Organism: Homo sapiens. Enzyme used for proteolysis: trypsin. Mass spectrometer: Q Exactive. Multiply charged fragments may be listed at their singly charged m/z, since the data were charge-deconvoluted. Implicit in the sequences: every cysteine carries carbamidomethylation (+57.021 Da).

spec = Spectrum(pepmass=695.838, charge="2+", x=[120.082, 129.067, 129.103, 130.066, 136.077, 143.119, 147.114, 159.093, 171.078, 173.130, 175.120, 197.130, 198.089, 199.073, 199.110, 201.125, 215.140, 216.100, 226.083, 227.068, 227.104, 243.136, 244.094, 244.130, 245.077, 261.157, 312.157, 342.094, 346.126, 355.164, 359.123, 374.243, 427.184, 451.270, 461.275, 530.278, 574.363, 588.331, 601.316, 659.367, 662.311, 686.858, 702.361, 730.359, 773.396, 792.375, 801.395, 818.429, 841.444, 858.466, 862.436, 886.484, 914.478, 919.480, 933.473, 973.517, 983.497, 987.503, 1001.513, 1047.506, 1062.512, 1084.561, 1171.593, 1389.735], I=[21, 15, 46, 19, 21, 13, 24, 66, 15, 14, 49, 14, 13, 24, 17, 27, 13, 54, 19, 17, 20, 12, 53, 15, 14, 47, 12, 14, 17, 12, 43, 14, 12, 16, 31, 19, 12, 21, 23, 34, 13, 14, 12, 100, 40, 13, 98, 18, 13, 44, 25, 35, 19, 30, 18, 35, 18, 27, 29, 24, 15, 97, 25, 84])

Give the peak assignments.
147.114 y1 +K; 261.157 y2 +N; 374.243 y3 +L; 461.275 y4 +S; 574.363 y5 +L; 818.429 y7 +DE; 919.480 y8 +T; 244.094 b2 +NE; 359.123 b3 +D; 129.103 y1-H2O; 244.130 y2-NH3; 226.083 b2-H2O; 227.068 b2-NH3; 342.094 b3-NH3; 216.100 a2; 346.126 int TDE

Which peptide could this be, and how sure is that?
#1 NEDLTDELSLNK	99%

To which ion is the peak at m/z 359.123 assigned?
The peak at m/z 359.123 is the ion b3, which here means the first 3 residues (NED), charge 1+.